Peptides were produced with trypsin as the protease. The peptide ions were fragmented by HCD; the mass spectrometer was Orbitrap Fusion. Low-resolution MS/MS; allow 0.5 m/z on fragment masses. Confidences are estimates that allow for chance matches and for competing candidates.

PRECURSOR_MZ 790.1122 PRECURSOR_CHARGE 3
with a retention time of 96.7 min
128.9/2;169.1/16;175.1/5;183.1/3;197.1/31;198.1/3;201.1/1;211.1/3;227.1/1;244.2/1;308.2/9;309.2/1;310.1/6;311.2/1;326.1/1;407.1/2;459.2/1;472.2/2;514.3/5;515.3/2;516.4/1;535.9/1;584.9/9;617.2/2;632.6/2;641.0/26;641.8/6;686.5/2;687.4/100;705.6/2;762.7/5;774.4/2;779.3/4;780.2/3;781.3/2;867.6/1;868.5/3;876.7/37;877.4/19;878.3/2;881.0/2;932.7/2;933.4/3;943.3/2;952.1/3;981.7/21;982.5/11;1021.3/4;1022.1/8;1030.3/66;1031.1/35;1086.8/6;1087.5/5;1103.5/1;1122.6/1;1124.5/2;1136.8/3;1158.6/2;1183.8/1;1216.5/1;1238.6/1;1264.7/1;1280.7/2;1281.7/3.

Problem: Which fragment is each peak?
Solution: 175.1 [y1 +R] | 514.3 [y4 +ILL] | 1280.7 [y11] | 641.0 [y11^2] | 762.7 [y13^2 +NE] | 876.7 [y15^2 +PM] | 933.4 [y16^2 +I] | 981.7 [y17^2 +P] | 1030.3 [y18^2 +P] | 687.4 [y18^3] | 197.1 [b2 +PV] | 310.1 [b3 +I] | 169.1 [a2] | 515.3 [y4 13C]

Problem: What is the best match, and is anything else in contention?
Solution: PVIPPIPMNEPPPGFRDILLR (confidence 0.99)

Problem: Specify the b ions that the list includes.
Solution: b2 and b3.

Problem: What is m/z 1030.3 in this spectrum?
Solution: The ion y18^2 accounts for m/z 1030.3: the last 18 residues (PPIPMNEPPPGFRDILLR), charge 2+.